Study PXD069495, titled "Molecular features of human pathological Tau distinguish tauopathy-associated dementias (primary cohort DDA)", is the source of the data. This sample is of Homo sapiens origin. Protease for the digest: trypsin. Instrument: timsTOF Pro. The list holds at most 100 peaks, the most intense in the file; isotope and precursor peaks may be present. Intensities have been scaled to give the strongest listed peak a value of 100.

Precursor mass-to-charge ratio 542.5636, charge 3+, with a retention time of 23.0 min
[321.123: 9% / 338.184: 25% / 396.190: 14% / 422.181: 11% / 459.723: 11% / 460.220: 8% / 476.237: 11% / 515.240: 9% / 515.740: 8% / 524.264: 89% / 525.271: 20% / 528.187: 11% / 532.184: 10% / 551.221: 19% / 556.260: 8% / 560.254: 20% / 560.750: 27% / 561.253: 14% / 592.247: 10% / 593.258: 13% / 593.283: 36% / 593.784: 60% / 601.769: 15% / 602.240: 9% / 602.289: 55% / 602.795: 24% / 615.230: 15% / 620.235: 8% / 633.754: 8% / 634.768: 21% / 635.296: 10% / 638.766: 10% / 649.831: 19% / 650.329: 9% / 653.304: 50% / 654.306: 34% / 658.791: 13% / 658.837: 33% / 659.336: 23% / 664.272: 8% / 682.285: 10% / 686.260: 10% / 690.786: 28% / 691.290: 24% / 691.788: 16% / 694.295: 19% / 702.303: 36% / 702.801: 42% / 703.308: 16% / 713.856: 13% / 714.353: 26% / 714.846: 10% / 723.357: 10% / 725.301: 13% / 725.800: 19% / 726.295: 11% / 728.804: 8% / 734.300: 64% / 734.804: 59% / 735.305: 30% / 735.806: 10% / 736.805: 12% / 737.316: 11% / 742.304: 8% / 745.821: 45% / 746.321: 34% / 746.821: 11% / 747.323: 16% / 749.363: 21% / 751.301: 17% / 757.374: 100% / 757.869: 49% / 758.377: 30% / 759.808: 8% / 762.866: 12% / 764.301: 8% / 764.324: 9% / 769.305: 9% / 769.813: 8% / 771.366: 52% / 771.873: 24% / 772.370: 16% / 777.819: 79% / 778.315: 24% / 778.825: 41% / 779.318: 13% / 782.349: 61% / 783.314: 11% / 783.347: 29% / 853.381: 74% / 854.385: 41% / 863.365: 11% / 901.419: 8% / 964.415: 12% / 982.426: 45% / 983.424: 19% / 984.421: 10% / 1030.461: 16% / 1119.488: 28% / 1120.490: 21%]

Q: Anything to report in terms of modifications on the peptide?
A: Yes. Modification entry: oxidation on M5.

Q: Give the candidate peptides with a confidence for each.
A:
- ASSNM[Oxidation]HEAEEWYR	firm, 99%

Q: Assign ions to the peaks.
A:
mz,ion
338.184,y2
524.264,y3
653.304,y4
782.349,y5
853.381,y6
982.426,y7
1119.488,y8
560.254,y8++
633.754,y9++
690.786,y10++
734.300,y11++
777.819,y12++
635.296,y4-H2O
964.415,y7-H2O
601.769,y9-CH4SO++
658.791,y10-CH4SO++
682.285,y10-NH3++
702.303,y11-CH4SO++
725.301,y11-H2O++
725.800,y11-NH3++
745.821,y12-CH4SO++
769.305,y12-NH3++
528.187,int(NM[Oxidation]HE)
525.271,y3 isotope
654.306,y4 isotope
691.290,y10++ isotope
691.788,y10++ 2nd isotope
702.801,y11-CH4SO++ isotope
703.308,y11-CH4SO++ 2nd isotope
726.295,y11-NH3++ isotope
734.804,y11++ isotope
735.305,y11++ 2nd isotope
735.806,y11++ 3rd isotope
746.321,y12-CH4SO++ isotope
746.821,y12-CH4SO++ 2nd isotope
747.323,y12-CH4SO++ 3rd isotope
769.813,y12-NH3++ isotope
778.315,y12++ isotope
783.347,y5 isotope
854.385,y6 isotope
983.424,y7 isotope
984.421,y7 2nd isotope
1120.490,y8 isotope